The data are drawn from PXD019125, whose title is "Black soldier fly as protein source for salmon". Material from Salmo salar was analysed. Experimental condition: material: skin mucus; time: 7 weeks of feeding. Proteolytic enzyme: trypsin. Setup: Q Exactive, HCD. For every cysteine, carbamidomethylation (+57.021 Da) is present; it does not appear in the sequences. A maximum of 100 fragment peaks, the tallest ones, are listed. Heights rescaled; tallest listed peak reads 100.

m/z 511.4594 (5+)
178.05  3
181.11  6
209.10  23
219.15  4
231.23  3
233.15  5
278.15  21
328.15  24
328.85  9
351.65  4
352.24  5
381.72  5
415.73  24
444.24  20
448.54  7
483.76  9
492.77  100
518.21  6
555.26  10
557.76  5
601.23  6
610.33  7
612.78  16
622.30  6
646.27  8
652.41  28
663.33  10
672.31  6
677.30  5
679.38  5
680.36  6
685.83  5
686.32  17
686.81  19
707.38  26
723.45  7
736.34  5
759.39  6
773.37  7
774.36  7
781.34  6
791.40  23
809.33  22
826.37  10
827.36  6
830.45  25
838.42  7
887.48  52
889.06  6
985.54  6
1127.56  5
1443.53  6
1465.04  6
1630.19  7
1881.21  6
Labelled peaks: 181.11 -> a2, 209.10 -> b2, 278.15 -> y2, 328.15 -> b3-H2O, 328.85 -> y9+++, 415.73 -> y7++, 444.24 -> y8++, 483.76 -> y9-H2O++, 492.77 -> y9++, 518.21 -> b5, 555.26 -> b10++, 612.78 -> b11++, 646.27 -> b6, 677.30 -> b12-H2O++, 686.32 -> b12++, 759.39 -> b21+++, 781.34 -> a7, 809.33 -> b7, 830.45 -> y7, 887.48 -> y8
Assignment: HAHGDQYKATDFVVPGPGRLEMK, near certain, 99%
PTMs: none
Monoisotopic mass: 2552.2594 Da
Precursor error: +0.5 ppm
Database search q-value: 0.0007
Observed mass: 2552.261 Da